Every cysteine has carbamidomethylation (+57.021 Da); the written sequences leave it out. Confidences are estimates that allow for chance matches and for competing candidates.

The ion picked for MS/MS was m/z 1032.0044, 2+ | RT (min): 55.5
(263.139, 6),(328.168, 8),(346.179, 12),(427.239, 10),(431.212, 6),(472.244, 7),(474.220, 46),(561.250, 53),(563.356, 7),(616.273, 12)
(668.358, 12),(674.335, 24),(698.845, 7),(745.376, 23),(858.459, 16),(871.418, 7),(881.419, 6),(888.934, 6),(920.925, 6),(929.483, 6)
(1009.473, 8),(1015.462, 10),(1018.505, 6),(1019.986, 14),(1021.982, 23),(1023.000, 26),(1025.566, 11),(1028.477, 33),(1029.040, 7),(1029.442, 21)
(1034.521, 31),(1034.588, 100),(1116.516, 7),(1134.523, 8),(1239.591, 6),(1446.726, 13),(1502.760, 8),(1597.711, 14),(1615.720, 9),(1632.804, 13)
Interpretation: STIEGESDTLTALALSPDDK
P(correct): 90%
Mods: none
Precursor mass error: -0.5 ppm
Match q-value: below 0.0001
Precursor neutral mass: 2061.994 Da
Stretches of unproven order: S1-I3, G5-E6, S7-T11, P17-K20
Identified fragments:
431.212  b4
474.220  y4
561.250  y5
674.335  y6
745.376  y7
858.459  y8
881.419  y17²⁺
929.483  y9
1015.462  b10-H2O
1023.000  precursor-H2O²⁺
1116.516  b11-H2O
1134.523  b11
1446.726  y14
1502.760  b15
1632.804  y16

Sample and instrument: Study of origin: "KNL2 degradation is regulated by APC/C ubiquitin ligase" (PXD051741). Source species: Arabidopsis thaliana. Digestion enzyme: trypsin. Instrument | maXis.